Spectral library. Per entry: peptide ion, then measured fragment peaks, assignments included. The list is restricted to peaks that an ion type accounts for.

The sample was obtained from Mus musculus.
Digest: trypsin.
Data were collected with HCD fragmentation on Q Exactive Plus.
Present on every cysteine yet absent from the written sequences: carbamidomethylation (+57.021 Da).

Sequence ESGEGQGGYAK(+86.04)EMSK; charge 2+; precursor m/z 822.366
102.055 37 a1
129.102 17 y1-H2O
130.086 9 y1-NH3
136.076 15 imm Y
145.060 9 int(SG)
147.113 20 y1
159.076 11 int(GE-CO)
169.061 13 int(GE-H2O)
186.088 23 int(GQ)
187.072 91 int(GE)
189.087 12 a2
199.072 23 b2-H2O
216.134 12 y2-H2O
217.082 8 b2
234.145 48 y2
243.108 12 int(GQG)
244.094 39 int(GEG)
256.093 21 b3-H2O
274.104 26 b3
278.112 7 int(GGY)
286.176 14 int(AK(+86.04))
344.184 19 int(K(+86.04)E)
349.152 8 int(GGYA)
365.186 47 y3
385.135 17 b4-H2O
415.218 16 int(AK(+86.04)E)
442.160 10 b5-H2O
449.238 9 int(YAK(+86.04))
475.224 8 int(K(+86.04)EM)
476.219 22 y4-H2O
494.230 56 y4
570.219 7 b6-H2O
627.240 11 b7-H2O
708.362 49 y5
779.399 54 y6
942.458 24 y7
999.484 30 y8
1056.504 100 y9
1167.539 14 y10-NH3
1224.552 11 y11-NH3
1241.583 33 y11
Posterior probability: 90%

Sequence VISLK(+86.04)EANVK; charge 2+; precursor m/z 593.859
129.103 8 y1-H2O
130.087 6 y1-NH3
147.113 11 y1
173.093 4 int(EA-CO)
173.129 22 int(IS-CO)
185.165 100 a2
186.088 3 int(AN)
201.089 4 int(EA)
201.124 8 int(IS)
213.161 28 b2
246.183 5 y2
282.182 10 b3-H2O
300.193 8 b3
315.131 6 int(EAN)
328.224 4 int(LK(+86.04))
343.198 4 y3-NH3
344.182 8 int(K(+86.04)E)
360.225 13 y3
387.723 5 y6 2+
431.263 22 y4
444.266 3 y7 2+
457.270 3 int(LK(+86.04)E)
529.261 6 int(K(+86.04)EAN)
542.297 4 y5-H2O
544.300 7 int(SLK(+86.04)E)
560.306 30 y5
756.431 3 y6-H2O
757.414 3 y6-NH3
774.439 38 y6
887.524 13 y7
956.546 5 y8-H2O
957.536 5 y8-NH3
974.556 73 y8
1087.637 4 y9
Posterior probability: 90%

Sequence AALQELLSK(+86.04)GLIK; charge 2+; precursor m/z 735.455
115.087 15 a2
129.103 11 y1-H2O
130.087 13 y1-NH3
143.082 26 b2
147.113 33 y1
157.134 11 int(AL-CO)
185.129 11 int(AL)
230.114 9 int(QE-CO)
240.098 7 int(QE-H2O)
242.151 54 int(LQ)
256.166 32 b3
258.109 28 int(QE)
260.198 23 y2
272.162 6 int(K(+86.04)G)
284.161 9 int(SK(+86.04)-H2O)
302.172 12 int(SK(+86.04))
313.188 9 int(ALQ)
341.183 8 int(SK(+86.04)G-H2O)
359.194 26 int(SK(+86.04)G)
371.193 32 int(LQE)
373.282 9 y3
384.225 9 b4
430.303 53 y4
442.229 7 int(ALQE)
472.279 26 int(LSK(+86.04)G)
484.275 6 int(LQEL)
496.243 8 b5-NH3
513.267 17 b5
598.868 21 y10-H2O 2+
626.352 6 b6
644.437 34 y5
731.469 100 y6
844.554 77 y7
957.638 62 y8
1068.666 12 y9-H2O
1086.681 69 y9
1197.714 25 y10-NH3
1214.742 21 y10
Posterior probability: 90%

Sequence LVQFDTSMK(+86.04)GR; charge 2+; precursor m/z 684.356
101.071 46 imm Q
120.081 29 imm F
175.119 30 y1
185.165 55 a2
213.160 30 b2
228.135 18 int(VQ)
232.141 23 y2
446.274 20 y3
569.275 34 y9-H2O 2+
577.311 21 y4
664.347 42 y5
765.399 72 y6
862.405 14 y7-H2O
880.424 100 y7
1027.491 79 y8
1155.554 58 y9
Posterior probability: 90%